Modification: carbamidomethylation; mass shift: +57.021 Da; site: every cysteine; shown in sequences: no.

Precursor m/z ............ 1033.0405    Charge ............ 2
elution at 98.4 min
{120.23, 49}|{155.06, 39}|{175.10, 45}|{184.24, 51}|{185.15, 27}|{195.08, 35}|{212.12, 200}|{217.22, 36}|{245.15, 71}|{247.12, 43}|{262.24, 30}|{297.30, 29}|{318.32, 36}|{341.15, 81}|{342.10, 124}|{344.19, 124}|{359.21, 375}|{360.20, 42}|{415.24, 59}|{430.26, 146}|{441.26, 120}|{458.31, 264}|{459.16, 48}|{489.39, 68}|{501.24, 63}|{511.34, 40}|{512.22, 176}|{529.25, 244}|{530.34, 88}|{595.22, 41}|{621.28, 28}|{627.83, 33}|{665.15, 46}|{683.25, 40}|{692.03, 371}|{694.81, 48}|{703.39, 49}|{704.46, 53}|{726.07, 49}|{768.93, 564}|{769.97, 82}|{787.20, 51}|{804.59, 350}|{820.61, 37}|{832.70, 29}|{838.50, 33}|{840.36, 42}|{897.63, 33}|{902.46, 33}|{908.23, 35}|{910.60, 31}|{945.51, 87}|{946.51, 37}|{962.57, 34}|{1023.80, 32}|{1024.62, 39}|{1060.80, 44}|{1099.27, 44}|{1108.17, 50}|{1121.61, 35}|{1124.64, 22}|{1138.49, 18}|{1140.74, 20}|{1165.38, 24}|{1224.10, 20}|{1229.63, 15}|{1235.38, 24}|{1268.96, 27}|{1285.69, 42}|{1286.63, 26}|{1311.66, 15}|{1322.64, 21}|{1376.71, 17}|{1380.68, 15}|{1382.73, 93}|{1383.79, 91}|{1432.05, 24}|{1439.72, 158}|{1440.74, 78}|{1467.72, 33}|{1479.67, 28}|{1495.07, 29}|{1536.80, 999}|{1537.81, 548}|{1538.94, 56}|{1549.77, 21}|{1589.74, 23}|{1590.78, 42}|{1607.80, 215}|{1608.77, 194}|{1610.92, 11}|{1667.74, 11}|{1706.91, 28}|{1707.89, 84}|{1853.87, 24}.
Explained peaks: y14 1536.80, y14++ 768.93, y14 iso1 1537.81, b3 359.21, y12++ 692.03, y15++ 804.59, b4 458.31, b5 529.25, y15 1607.80, b2 212.12, y15 iso1 1608.77, b5-NH3 512.22, y13 1439.72, a4 430.26, b3-NH3 342.10, b4-NH3 441.26, y12 1382.73, y12 iso1 1383.79, b5 iso1 530.34, y8 945.51, b3-H2O 341.15, y13 iso1 1440.74, y2-NH3 245.15, y4 489.39, a5 501.24, a2 184.24, y6 703.39, F immonium 120.23, b4 iso1 459.16, y1 175.10, y15-NH3 1590.78, y11 1285.69, b3 iso1 360.20, b7 683.25, b5-H2O 511.34, y8 iso1 946.51, b2-NH3 195.08, y2 262.24, y16 1706.91, y11 iso1 1286.63, y15-H2O 1589.74
Peptide call: NPFVAPGPPQDLEITNISR
Probability: 99%
Bond coverage: 12 of 18
Protein match: Titin isoform X1 (ttn.2, A0AC58GHF7)
Location: 22512-22530
Precursor neutral mass: 2064.066 Da
Stretches of unproven order: N1-P2, P9-D11, L12-E13, I14-T15, N16-I17

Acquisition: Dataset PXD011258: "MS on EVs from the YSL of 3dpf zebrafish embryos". The sample under study is from Danio rerio. Sample details: material: extracellular vesicles. Digested with trypsin. Spectra were acquired by HCD fragmentation; the instrument was LTQ Orbitrap. Fragment masses are of low resolution, good to about 0.5 m/z.